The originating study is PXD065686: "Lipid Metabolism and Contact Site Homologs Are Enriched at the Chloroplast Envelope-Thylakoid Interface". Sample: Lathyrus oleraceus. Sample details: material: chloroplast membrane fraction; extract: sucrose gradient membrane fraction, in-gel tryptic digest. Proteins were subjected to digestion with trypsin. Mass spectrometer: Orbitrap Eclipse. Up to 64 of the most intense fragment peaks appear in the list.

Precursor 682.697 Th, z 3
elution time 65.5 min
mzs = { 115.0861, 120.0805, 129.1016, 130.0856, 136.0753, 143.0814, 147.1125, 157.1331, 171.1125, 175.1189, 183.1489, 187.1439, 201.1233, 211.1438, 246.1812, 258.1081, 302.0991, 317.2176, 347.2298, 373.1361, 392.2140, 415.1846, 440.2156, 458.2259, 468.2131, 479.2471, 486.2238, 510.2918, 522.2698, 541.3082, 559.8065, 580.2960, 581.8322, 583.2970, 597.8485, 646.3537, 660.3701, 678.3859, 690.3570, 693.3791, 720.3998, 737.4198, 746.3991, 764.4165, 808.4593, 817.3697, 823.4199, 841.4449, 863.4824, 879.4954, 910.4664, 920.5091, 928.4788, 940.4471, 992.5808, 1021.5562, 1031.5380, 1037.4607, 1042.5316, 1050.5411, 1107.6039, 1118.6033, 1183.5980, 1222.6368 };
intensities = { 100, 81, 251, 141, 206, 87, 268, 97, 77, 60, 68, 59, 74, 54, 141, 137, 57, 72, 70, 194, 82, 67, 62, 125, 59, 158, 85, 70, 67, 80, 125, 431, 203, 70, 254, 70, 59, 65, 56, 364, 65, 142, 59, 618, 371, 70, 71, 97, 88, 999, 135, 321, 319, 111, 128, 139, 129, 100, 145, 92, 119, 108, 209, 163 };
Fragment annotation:
  147.1125 y1 +K
  392.2140 y4 +SGT
  479.2471 y5 +S
  580.2960 y6 +T
  693.3791 y7 +I
  764.4165 y8 +A
  863.4824 y9 +V
  920.5091 y10 +G
  1021.5562 y11 +T
  1118.6033 y12 +P
  559.8065 y12(2+)
  678.3859 b6
  841.4449 b7 +Y
  928.4788 b8 +S
  1183.5980 b11 +PTG
  129.1016 y1-18
  130.0856 y1-17
  746.3991 y8-18
  660.3701 b6-18
  910.4664 b8-18
  583.2970 b11-18(2+)
  171.1125 internal-VA
  201.1233 internal-IS
  120.0805 Imm-F
  136.0753 Imm-Y
Matches:
1) KFTISTYSPTGVAITSSGTK [99%]
Monoisotopic mass: 2045.0681 Da | Matched intensity: 47% | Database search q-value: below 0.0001